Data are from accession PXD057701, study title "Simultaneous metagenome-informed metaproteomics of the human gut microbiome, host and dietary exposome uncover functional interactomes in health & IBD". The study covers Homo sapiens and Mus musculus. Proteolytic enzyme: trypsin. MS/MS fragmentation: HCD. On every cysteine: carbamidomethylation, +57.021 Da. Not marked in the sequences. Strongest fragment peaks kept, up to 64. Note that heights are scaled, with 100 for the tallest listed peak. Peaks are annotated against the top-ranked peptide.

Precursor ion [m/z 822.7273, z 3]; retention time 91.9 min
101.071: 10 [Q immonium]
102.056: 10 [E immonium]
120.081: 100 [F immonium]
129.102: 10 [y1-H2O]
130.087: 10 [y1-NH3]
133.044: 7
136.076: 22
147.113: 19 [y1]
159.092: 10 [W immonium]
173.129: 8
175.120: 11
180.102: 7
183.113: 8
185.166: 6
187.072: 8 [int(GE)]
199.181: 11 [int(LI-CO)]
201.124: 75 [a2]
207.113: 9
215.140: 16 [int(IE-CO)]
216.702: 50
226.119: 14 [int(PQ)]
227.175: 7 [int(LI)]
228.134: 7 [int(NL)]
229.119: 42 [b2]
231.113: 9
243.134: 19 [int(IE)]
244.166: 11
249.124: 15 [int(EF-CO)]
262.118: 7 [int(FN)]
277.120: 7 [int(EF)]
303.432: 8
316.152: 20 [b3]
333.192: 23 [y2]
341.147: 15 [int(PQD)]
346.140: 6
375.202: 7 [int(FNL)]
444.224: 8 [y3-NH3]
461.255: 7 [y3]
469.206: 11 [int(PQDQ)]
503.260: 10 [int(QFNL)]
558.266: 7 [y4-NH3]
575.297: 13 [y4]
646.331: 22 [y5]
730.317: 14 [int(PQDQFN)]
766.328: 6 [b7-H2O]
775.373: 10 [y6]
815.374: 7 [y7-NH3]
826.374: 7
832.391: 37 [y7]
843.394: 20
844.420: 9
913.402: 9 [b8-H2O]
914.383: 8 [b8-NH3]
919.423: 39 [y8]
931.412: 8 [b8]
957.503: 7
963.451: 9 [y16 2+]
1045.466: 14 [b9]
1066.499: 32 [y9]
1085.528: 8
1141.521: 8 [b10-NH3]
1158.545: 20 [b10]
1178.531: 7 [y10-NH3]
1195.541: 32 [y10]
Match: DLSPQDQFNLIEFSGEANQWK, 99%
Mods: none; Formula: C110H160N28O37; Error: +4.1 ppm; Backbone bonds with an ion: 16 of 20; Measured neutral mass: 2465.160 Da